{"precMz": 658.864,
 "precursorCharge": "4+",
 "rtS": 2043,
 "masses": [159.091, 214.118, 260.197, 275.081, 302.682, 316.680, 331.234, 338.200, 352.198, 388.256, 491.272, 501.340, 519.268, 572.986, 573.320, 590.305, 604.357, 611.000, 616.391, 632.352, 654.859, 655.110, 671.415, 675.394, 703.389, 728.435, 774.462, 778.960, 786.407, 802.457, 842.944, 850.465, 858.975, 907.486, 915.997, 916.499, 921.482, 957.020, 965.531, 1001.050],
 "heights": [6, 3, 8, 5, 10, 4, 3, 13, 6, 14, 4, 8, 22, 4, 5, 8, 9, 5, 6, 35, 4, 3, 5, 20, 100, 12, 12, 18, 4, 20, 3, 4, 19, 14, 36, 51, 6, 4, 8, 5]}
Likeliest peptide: GRGTFLAVNC(+57.02)TNTKVRDQIIGALK
Probability: 0.99
Modifications: carbamidomethylation on C10
Elemental formula: C113H194N36O34S
Calculated mass: 2631.4279 Da
Share of listed intensity explained: 88%
Cleavages seen: 12 of 23
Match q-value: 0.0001
Source protein: (S)-3-amino-2-methylpropionate transaminase (Gabat, Q8MYV0)
Position in protein: 422-445
Species: Drosophila melanogaster
Ions assigned: b7 703.389, b9 916.499, y16^2 915.997, b6 632.352, b5 519.268, b8 802.457, a7 675.394, y15^2 858.975, y14^2 778.960, y4 388.256, y16-NH3^2 907.486, y13^2 728.435, a8 774.462, a6 604.357, y17^2 965.531, y2 260.197, y5 501.340, b7^2 352.198, y16^3 611.000, y15^3 isotope 573.320, int NC(+57.02) 275.081, y18^2 1001.050, y12^2 671.415, y17-NH3^2 957.020, a5 491.272, b6^2 316.680, y15^3 572.986, y15-NH3^2 850.465, y3 331.234, int VN 214.118

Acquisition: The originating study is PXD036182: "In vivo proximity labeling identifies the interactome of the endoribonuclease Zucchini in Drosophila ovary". The sample was sourced from Drosophila melanogaster. Experimental condition: material: ovary; genotype: transgenic Zucchini-TurboID; treatment: bait: Zucchini-TurboID; extract: streptavidin-enriched biotinylated peptides. The digestion used trypsin. Fragmentation was carried out by HCD, with Orbitrap Eclipse as the instrument.